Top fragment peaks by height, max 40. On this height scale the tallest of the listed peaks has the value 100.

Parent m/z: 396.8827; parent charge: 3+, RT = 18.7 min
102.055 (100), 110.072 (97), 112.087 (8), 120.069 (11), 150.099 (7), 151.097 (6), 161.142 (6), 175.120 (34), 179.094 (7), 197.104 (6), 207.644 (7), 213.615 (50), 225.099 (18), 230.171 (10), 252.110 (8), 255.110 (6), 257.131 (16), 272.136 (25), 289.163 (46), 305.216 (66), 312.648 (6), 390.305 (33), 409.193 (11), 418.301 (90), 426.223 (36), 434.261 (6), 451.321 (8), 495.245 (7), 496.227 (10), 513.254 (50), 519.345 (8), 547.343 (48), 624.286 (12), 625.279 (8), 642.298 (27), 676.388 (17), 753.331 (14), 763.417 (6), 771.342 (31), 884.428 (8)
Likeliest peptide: [+304.2071]-LEESHNR (very strong, 99%)
Modifications: a TMTpro tag on the N-terminus | Formula: C43[13C]7H82N14[15N]2O17 | Theoretical neutral mass: 1187.6219 Da | Explained intensity: 91% | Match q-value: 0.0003 | From protein: Cell cycle and apoptosis regulator protein 2 (Ccar2, Q8VDP4) | Residues: 839-845 | Species: Mus musculus | Neutral mass: 1187.626 Da | Order not shown by the fragments: none
Fragment assignments:
102.055: imm. E
110.072: imm. H
418.301: b1
305.216: whole tag
513.254: y4
213.615: y3++
547.343: b2
289.163: y2
426.223: y3
175.120: y1
390.305: a1
771.342: y6
642.298: y5
272.136: y2-NH3
225.099: internal SH
676.388: b3
257.131: y4++
753.331: y6-H2O
624.286: y5-H2O
409.193: y3-NH3
496.227: y4-NH3
112.087: imm. R-NH3
519.345: a2
252.110: internal HN
495.245: y4-H2O
312.648: y5-H2O++
197.104: internal SH-CO
763.417: b4

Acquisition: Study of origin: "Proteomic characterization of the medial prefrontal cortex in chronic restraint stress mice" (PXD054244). Sample from Mus musculus. Experimental condition: material: medial prefrontal cortex. Enzyme used for proteolysis: trypsin. Instrument | Orbitrap Fusion Lumos.